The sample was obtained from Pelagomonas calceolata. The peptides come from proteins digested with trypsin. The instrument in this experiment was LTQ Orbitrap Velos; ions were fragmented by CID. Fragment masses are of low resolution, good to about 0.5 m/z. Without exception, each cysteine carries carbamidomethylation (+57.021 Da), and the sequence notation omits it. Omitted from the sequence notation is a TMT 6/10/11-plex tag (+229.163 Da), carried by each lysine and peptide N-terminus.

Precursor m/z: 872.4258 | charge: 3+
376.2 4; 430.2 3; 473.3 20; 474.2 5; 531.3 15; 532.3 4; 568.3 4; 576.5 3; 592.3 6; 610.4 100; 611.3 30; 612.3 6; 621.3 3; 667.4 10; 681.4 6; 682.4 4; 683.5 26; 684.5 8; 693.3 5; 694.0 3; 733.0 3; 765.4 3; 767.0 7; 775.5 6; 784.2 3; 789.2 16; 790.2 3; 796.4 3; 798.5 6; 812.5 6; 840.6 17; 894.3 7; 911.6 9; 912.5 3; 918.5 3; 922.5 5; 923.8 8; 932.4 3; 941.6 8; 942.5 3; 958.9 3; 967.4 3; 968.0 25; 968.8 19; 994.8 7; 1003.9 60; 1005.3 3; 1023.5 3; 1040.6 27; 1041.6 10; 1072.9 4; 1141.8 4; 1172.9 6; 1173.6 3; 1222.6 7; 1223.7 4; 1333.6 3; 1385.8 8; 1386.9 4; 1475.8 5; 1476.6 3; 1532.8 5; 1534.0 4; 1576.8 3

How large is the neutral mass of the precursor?
In daltons, 2614.256, from (m/z − 1.00728) × 3.

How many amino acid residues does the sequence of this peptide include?
Number of residues: 23.

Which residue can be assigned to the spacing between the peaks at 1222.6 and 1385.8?
The match is tyrosine (Y): gap 163.2, residue mass 163.1.

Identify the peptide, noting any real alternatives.
SLTPFFGDGAYFSEDAAPPGSPR
Confidence: firm
Alternatives: none

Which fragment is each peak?
y6 = 610.4, b17^2 = 1003.9, y6 M+1 = 611.3, b16^2 = 968.0, b3 = 531.3, b11 = 1385.8, b12^2 = 767.0, b10 = 1222.6, y7 = 681.4, b5 = 775.5, y6-H2O = 592.3, b12 = 1532.8, b6 = 922.5, b10 M+1 = 1223.7, b11 M+1 = 1386.9, b12 M+1 = 1534.0, b3 M+1 = 532.3, b2 = 430.2, b15^2 = 932.4, y14^2 = 733.0, b16-H2O^2 = 958.9

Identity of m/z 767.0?
That's b12^2 at m/z 767.0, in other words the first 12 residues (SLTPFFGDGAYF), charge 2+.

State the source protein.
lycopene beta-cyclase (PCAL00307_LOCUS2931, A0A7S3ZM03), residues 557 to 579 (other genes whose proteins hold it: 1).

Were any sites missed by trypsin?
None.

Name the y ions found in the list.
y6, y7 and y14.